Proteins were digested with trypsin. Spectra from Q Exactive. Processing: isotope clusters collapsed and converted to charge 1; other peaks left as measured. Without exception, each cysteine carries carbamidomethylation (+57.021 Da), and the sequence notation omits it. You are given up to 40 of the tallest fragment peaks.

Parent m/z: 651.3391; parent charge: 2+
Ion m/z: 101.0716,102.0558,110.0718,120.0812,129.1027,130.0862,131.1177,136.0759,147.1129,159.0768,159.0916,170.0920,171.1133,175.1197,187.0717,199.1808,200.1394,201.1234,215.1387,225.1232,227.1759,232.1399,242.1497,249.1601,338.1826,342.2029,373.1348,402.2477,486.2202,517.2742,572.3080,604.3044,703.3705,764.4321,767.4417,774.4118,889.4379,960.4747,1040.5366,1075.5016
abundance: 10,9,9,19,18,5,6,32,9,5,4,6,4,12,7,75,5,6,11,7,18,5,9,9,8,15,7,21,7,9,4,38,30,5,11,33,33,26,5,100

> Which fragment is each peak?
y_1 +R at 175.1197, y_2 +G at 232.1399, y_4 +AV at 402.2477, y_5 +D at 517.2742, y_6 +S at 604.3044, y_7 +V at 703.3705, y_8 +A at 774.4118, y_9 +D at 889.4379, y_10 +A at 960.4747, y_11 +D at 1075.5016, b_2 +LI at 227.1759, b_3 +D at 342.2029, a_2 at 199.1808, internal DA-CO at 159.0768, internal AV at 171.1133, internal DA at 187.0717, internal DADA at 373.1348

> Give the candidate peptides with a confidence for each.
#1 LIDADAVSDAVGR [99%]

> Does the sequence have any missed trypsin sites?
None were missed.